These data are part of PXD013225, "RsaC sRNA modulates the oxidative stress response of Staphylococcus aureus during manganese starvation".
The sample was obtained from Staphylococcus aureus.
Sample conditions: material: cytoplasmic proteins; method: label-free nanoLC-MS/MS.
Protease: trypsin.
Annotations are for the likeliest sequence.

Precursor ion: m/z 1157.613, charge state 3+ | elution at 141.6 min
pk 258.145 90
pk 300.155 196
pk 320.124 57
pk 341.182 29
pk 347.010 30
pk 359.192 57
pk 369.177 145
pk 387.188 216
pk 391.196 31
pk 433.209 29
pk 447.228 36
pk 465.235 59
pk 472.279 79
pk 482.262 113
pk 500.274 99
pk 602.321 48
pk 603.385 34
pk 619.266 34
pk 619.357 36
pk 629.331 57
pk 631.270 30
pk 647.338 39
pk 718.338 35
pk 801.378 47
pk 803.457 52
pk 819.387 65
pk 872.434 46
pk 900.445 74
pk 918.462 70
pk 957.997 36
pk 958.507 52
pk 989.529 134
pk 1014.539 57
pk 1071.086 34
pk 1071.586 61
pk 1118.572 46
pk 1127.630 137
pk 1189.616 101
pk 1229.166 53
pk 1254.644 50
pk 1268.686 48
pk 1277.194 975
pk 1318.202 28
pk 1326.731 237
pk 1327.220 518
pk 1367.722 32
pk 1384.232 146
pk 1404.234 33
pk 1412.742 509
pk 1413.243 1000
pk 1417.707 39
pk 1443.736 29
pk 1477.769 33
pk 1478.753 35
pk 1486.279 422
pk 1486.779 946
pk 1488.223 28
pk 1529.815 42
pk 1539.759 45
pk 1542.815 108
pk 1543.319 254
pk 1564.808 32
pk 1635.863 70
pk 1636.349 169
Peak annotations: 1413.243 = y26++ isotope, 1277.194 = y23++, 1486.779 = y27++ isotope, 1412.742 = y26++, 1486.279 = y27++, 1543.319 = y28++ isotope, 1326.731 = y24++, 387.188 = b4, 300.155 = int(IGE), 1384.232 = y25++, 369.177 = b4-H2O, 1127.630 = y20++, 989.529 = y9, 482.262 = b5-H2O, 1542.815 = y28++, 1189.616 = y11, 500.274 = b5, 258.145 = b3, 472.279 = a5, 900.445 = b9-H2O, 918.462 = b9, 1635.863 = y30++, 819.387 = b8, 1071.586 = y19++ isotope, 320.124 = int(FGD), 629.331 = b6-H2O, 1014.539 = y18++, 359.192 = a4, 803.457 = y7, 958.507 = y17++ isotope, 1268.686 = y23-NH3++, 801.378 = b8-H2O, 1118.572 = y10, 1529.815 = y14, 647.338 = b6, 957.997 = y17++, 447.228 = int(GELF), 1071.086 = y19++, 603.385 = y5, 1404.234 = y26-NH3++, 1477.769 = y27-NH3++, 433.209 = int(LFGD), 1443.736 = b14, 1318.202 = y24-NH3++
Shortlist:
#1 SIGELFGDVPSDILLNRDLNIAEGEAETTLLR	0.90
Formula: C151H248N40O53; Intensity explained: 84%; Bond coverage: 18 of 31; Protein match: Probable glycine dehydrogenase (decarboxylating) subunit 1 (gcvPA, P64217); Organism: Staphylococcus aureus; Order taken from the database: S1-I2, P10-D12, N16-D18, L19-I21, G24-E25, A26-E27, T28-R32